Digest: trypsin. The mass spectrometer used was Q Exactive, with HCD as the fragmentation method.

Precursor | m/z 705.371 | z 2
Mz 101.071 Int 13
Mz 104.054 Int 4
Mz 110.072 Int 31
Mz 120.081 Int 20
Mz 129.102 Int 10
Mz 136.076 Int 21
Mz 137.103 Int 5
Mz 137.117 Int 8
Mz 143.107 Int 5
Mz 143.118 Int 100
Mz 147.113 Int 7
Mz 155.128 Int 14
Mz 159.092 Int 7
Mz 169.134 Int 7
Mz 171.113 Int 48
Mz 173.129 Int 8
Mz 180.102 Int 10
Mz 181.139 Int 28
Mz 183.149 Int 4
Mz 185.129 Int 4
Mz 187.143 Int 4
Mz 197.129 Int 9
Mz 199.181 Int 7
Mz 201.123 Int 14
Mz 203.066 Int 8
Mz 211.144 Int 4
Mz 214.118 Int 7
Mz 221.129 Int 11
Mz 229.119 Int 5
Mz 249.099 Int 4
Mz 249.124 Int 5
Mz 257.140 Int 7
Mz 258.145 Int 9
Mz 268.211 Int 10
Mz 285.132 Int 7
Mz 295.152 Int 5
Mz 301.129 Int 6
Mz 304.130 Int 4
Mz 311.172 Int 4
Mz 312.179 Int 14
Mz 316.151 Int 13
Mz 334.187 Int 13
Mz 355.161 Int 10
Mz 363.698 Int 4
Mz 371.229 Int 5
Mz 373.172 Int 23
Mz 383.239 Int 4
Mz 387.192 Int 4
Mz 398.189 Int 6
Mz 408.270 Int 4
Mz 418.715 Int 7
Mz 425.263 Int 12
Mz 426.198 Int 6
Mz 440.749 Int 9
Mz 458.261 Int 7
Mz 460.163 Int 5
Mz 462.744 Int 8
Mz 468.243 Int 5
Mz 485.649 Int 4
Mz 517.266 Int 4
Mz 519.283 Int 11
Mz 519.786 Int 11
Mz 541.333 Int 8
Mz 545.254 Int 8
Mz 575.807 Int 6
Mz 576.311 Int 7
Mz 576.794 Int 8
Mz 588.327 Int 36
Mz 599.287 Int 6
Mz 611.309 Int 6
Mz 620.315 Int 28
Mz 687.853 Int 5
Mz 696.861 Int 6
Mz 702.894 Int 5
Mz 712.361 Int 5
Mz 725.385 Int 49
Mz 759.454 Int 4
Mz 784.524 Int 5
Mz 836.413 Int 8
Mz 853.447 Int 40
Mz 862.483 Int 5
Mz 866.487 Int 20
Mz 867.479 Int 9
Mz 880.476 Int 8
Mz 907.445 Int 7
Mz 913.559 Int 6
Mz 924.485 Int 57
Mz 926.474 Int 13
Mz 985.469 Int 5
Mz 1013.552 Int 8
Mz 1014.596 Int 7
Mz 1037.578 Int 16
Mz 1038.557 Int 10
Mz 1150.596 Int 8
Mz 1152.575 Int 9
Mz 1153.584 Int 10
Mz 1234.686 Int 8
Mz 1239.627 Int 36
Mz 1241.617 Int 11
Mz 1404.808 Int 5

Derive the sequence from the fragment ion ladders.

The precursor appears at m/z 705.371 with charge 2+; its neutral mass is 1408.727 Da.

y ladder, read from the C-terminal end, beginning with water plus a proton (19.018):
y1 181.139: +162.121 = R(+6.02)
y2 312.179: +131.040 = M
y3 425.263: +113.084 = L/I
y4 588.327: +163.064 = Y
y5 725.385: +137.058 = H
y6 853.447: +128.062 = Q
y7 924.485: +71.038 = A
y8 1037.578: +113.093 = L/I
y10 1239.627: +202.049 = a gap that could be D + S
Between the last y ion and the whole peptide (MH+): 170.11 = a gap that could be A + V, or G + L/I

Starting from a proton (1.007), the b series reads from the N-terminus:
b2 171.113: +170.106 = a gap that could be A + V, or G + L/I
b3 258.145: +87.032 = S
b4 373.172: +115.027 = D
b(n) 985.469: +612.297 = a gap (residues unknown)
The gap from the last b ion to the whole peptide (MH+, less water) is 406.26, which corresponds to a gap (residues unknown)

Combined: {170.106}SDLAQHYLMR[Label:13C(6)]. These steps give only the mass of each gap. Read L as L or I.

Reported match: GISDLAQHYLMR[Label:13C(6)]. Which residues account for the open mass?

170.106: GI, 170.106 by calculation
Calculated mass 1408.723 Da; observed 1408.727 Da.

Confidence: near certain, 99%
Assigned peaks: 101.071 imm(Q), 104.054 imm(M), 110.072 imm(H), 136.076 imm(Y), 143.118 a2, 171.113 b2, 173.129 internal IS-CO, 181.139 y1, 185.129 internal LA, 201.123 internal IS, 203.066 internal SD, 229.119 internal DL, 258.145 b3, 295.152 y2-NH3, 301.129 internal HY, 312.179 y2, 316.151 internal ISD, 355.161 b4-H2O, 373.172 b4, 418.715 y6-NH3++, 425.263 y3, 462.744 y7++, 468.243 b5-H2O, 519.283 y8++, 519.786 y8++ M+1, 545.254 internal HYLM, 576.794 y9++, 588.327 y4, 611.309 y10-H2O++, 620.315 y10++, 696.861 prec-NH3++, 725.385 y5, 836.413 y6-NH3, 853.447 y6, 907.445 y7-NH3, 924.485 y7, 985.469 b9, 1037.578 y8, 1239.627 y10